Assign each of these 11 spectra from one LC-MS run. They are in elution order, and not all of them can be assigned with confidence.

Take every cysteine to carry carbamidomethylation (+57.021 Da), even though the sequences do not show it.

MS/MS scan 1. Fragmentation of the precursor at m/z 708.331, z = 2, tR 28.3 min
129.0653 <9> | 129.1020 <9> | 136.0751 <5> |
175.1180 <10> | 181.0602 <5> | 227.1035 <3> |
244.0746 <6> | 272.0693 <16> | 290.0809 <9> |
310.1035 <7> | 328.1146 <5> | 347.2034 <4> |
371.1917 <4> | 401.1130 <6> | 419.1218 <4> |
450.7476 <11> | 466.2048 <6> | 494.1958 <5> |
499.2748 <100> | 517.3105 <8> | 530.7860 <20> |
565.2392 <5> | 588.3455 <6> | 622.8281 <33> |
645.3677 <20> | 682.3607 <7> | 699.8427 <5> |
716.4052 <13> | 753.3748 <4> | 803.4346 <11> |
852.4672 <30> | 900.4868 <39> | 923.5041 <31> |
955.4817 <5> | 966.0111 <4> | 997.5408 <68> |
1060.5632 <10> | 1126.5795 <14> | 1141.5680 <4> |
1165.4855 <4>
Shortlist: no peptide assigned
Neutral mass: 1414.647 Da

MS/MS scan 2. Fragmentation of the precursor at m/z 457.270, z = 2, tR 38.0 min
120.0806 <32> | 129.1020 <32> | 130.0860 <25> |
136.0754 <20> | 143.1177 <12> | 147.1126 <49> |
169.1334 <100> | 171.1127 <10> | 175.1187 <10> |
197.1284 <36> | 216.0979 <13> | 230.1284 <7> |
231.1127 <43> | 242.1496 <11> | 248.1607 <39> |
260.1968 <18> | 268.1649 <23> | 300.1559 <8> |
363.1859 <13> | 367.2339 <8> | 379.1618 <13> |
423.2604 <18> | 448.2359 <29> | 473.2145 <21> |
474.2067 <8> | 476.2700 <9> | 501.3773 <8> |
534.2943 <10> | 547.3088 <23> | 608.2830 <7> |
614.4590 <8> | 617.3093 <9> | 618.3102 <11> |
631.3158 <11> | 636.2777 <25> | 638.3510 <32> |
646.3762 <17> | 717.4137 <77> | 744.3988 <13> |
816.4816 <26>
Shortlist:
* PVAVALDTK (prob. 90%)
Neutral mass: 912.525 Da
Ions assigned:
- y1-H2O, 129.1020
- y1-NH3, 130.0860
- int. VA-CO, 143.1177
- y1, 147.1126
- a2, 169.1334
- int. VA, 171.1127
- b2, 197.1284
- y4-NH3++, 230.1284
- int. AVA, 242.1496
- y2, 248.1607
- b3, 268.1649
- int. ALD, 300.1559
- y3, 363.1859
- b4, 367.2339
- y4, 476.2700
- y5, 547.3088
- y6, 646.3762
- y7, 717.4137
- y8, 816.4816

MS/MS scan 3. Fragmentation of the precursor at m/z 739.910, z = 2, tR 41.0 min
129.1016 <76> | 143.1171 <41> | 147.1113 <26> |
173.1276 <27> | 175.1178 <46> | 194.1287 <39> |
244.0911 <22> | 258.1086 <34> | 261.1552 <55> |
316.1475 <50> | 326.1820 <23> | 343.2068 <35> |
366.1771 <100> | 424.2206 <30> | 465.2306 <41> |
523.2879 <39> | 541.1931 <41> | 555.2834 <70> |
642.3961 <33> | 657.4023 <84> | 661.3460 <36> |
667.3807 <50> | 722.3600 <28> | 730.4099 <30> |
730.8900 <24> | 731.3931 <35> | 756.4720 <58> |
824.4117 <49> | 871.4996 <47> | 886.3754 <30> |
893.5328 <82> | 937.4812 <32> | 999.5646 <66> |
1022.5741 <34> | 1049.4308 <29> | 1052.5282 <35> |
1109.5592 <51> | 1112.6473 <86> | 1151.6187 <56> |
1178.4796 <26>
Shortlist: no peptide assigned
Neutral mass: 1477.805 Da
Part of the spectrum fits: SLQEEHVAVAQLR, charge 2, m/z 740.40; its peaks: y1 175.1178, y6 657.4023, y7 756.4720, y8 893.5328, y9 1022.5741, y10 1151.6187

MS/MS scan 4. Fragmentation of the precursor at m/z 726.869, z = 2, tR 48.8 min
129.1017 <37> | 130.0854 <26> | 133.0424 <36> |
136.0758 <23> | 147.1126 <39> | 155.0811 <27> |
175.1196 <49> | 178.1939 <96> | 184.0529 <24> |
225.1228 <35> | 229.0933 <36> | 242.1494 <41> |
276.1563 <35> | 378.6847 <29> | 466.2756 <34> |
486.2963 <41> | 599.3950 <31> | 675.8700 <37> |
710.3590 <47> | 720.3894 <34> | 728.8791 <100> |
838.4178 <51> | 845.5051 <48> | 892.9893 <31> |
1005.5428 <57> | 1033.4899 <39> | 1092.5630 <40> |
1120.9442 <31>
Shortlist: no reliable match
Neutral mass: 1451.723 Da

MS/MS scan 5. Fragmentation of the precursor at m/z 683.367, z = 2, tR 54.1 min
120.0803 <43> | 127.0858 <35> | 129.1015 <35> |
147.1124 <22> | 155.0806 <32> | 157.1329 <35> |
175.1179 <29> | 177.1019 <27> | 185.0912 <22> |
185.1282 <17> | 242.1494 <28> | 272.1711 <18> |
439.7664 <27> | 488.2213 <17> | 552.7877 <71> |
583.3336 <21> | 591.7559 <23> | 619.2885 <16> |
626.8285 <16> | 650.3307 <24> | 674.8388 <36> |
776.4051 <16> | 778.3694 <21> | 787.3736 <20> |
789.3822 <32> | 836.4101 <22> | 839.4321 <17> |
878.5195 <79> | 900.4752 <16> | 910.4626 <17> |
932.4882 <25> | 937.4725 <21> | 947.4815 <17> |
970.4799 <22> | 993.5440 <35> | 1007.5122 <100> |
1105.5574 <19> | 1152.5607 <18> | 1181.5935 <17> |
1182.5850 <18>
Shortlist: no confident match
Neutral mass: 1364.719 Da

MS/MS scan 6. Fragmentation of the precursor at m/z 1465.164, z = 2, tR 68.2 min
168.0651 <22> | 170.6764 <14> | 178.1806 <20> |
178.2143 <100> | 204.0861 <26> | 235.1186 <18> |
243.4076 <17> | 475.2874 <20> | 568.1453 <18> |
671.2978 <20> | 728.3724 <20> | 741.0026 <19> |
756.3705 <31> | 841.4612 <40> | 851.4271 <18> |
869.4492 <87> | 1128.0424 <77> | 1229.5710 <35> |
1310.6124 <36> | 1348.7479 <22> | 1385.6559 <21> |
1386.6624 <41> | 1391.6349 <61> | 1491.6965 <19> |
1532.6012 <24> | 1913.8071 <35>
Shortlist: no reliable match
Neutral mass: 2928.313 Da

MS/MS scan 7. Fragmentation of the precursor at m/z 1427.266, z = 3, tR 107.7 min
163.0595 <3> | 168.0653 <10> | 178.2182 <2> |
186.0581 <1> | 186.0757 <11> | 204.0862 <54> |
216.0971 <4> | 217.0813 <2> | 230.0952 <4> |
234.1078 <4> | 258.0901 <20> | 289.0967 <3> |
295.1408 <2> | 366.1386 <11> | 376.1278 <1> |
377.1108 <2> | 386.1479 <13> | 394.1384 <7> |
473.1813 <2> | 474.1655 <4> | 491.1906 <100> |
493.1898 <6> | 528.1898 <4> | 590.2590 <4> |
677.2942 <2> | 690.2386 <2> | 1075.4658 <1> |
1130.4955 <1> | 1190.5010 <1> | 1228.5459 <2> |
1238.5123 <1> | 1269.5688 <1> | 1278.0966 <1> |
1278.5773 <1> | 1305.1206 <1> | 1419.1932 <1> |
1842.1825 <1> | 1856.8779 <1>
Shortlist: not identified
Neutral mass: 4278.776 Da

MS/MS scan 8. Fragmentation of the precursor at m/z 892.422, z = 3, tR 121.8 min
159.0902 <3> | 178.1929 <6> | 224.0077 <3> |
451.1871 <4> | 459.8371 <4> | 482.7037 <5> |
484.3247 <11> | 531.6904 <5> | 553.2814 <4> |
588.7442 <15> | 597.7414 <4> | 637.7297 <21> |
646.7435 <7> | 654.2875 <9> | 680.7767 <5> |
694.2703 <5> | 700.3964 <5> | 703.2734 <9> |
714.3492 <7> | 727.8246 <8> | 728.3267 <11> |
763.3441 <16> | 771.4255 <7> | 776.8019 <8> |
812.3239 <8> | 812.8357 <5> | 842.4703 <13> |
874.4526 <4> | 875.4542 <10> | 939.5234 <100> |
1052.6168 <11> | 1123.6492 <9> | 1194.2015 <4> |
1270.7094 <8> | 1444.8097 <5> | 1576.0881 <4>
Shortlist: not identified
Neutral mass: 2674.244 Da

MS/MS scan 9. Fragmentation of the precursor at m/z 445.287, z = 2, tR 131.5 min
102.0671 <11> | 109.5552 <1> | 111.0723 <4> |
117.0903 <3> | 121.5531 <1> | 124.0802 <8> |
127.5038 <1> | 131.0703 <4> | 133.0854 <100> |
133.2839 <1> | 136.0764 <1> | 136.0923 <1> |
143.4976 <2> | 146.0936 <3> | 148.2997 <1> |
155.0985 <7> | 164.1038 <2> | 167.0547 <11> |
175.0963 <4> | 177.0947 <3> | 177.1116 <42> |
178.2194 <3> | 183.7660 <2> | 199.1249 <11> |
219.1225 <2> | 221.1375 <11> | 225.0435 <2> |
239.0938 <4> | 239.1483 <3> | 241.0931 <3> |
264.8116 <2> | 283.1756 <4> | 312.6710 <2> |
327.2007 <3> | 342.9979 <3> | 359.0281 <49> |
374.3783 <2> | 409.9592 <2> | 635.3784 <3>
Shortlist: none found
Neutral mass: 888.559 Da

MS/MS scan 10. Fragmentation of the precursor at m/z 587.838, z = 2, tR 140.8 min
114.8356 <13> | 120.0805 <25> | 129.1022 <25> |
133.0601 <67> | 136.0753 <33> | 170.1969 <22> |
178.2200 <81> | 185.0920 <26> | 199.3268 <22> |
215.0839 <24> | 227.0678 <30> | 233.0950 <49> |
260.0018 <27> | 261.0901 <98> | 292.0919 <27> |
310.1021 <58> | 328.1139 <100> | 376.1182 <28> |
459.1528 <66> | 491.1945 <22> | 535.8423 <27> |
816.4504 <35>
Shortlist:
* VPITYLELLN (prob. 60%)
Neutral mass: 1173.661 Da
Ions assigned:
- y1, 133.0601
- immonium Y, 136.0753
- b7, 816.4504

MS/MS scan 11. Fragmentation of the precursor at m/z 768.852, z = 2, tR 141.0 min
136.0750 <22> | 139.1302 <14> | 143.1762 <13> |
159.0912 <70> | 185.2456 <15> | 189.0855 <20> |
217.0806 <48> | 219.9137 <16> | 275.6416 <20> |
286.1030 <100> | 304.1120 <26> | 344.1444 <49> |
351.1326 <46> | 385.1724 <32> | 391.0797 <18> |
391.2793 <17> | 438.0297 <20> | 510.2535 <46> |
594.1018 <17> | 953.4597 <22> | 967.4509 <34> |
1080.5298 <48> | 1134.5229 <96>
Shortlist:
* TSNSQKYMSFTDK (prob. 55%)
Neutral mass: 1535.689 Da
Ions assigned:
- immonium Y, 136.0750
- b2, 189.0855
- b3-NH3, 286.1030
- y4, 510.2535

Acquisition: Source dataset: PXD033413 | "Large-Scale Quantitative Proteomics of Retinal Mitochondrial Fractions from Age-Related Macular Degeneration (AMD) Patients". Derived from Homo sapiens. The protease used was trypsin. The peptides were measured on Orbitrap Fusion Lumos.